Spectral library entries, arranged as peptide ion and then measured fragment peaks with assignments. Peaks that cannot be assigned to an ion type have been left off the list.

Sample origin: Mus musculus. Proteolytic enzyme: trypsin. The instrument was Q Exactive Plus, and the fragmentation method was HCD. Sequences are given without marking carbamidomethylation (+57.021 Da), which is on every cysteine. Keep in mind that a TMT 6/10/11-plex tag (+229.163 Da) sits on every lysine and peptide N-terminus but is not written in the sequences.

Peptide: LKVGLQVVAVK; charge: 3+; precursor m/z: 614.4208
101.071 5 immonium Q
230.169 80 intact tag
315.257 7 a1
343.253 9 b1
350.758 16 b2^2+
376.274 55 y1
400.293 9 b3^2+
428.803 33 b4^2+
475.342 31 y2
485.345 33 b5^2+
546.379 53 y3
549.374 100 b6^2+
598.907 39 b7^2+
608.748 5 precursor-NH3^3+
645.446 38 y4
648.442 16 b8^2+
648.942 18 b8^2+ isotope
683.959 13 b9^2+
700.511 6 b2
744.515 16 y5
872.573 5 y6
969.681 6 b5
1097.738 6 b6
How sure: 0.99

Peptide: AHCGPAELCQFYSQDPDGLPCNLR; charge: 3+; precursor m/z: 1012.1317
120.081 10 immonium F
133.043 11 immonium C(cam)
136.075 15 immonium Y
175.118 21 y1
230.169 14 intact tag
258.090 9 int. PC
270.107 15 int. PDG
289.095 21 int. CQ
301.206 12 b1
328.162 20 b4^2+
372.132 10 int. PCN
412.206 32 b6^2+
438.265 29 b2
476.728 100 b7^2+
533.269 49 b8^2+
598.295 19 b3
613.284 21 b9^2+
642.301 16 y5-NH3
655.316 24 b4
659.327 77 y5
677.314 40 b10^2+
750.847 16 b11^2+
823.405 13 b6
829.431 64 y7
952.447 31 b7
1041.510 79 y9
1065.531 19 b8
1156.538 8 y10
1371.630 10 y12
How sure: 0.99

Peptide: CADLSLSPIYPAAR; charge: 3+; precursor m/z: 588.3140
136.075 21 immonium Y
157.097 8 int. SP-CO
169.097 12 int. PA
173.128 9 int. LS-CO
175.118 29 y1
183.112 8 int. LS-H2O
183.149 54 int. PI-CO
185.091 12 int. SP
201.123 11 int. LS
211.143 33 int. PI
229.128 8 y2-NH3
230.169 51 intact tag
240.133 15 int. PAA
390.199 19 b1
394.225 8 y7^2+
397.218 25 y4-NH3
414.244 62 y4
443.230 7 b2-H2O
461.237 14 b2
560.282 9 y5-NH3
576.263 100 b3
577.307 52 y5
689.346 35 b4
748.382 8 a5
758.367 48 b5-H2O
776.378 50 b5
787.442 56 y7
874.473 12 y8
889.463 8 b6
How sure: 0.99

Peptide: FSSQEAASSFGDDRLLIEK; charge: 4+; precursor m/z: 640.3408
101.071 14 immonium Q
102.055 55 immonium E
120.080 57 immonium F
230.169 65 intact tag
376.274 58 y1
377.237 25 b1
446.259 13 b2-H2O
464.268 45 b2
500.837 53 y6^2+
505.316 47 y2
523.306 12 a3
533.289 38 b3-H2O
551.299 57 b3
558.350 95 y7^2+
618.399 33 y3
644.374 63 y9^2+
651.363 14 a4
679.357 100 b4
717.907 56 y10^2+
731.483 18 y4
761.422 40 y11^2+
761.923 45 y11^2+ isotope
780.404 15 a5
804.938 63 y12^2+
808.399 93 b5
840.456 36 y13^2+
875.976 14 y14^2+
879.435 31 b6
How sure: 0.99